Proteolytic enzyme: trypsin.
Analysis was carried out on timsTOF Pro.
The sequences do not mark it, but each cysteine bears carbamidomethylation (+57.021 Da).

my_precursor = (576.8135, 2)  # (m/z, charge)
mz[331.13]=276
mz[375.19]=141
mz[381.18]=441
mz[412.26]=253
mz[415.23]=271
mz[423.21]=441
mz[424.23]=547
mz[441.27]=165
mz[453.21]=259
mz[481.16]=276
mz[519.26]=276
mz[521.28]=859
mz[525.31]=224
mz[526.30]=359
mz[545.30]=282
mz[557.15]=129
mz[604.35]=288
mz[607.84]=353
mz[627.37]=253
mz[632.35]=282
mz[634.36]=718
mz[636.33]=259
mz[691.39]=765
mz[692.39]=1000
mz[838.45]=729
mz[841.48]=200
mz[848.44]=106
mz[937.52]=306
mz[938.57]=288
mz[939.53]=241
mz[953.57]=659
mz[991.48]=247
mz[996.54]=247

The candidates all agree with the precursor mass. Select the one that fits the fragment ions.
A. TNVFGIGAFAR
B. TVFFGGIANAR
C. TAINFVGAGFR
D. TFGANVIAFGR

A, TNVFGIGAFAR. A count of matched b and y ions gives 7 for A, 0 for B, 0 for C and 0 for D.

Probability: 99%
Ions assigned:
521.28 y5
634.36 y6 +I
691.39 y7 +G
838.45 y8 +F
937.52 y9 +V
519.26 b5
632.35 b6 +I
604.35 a6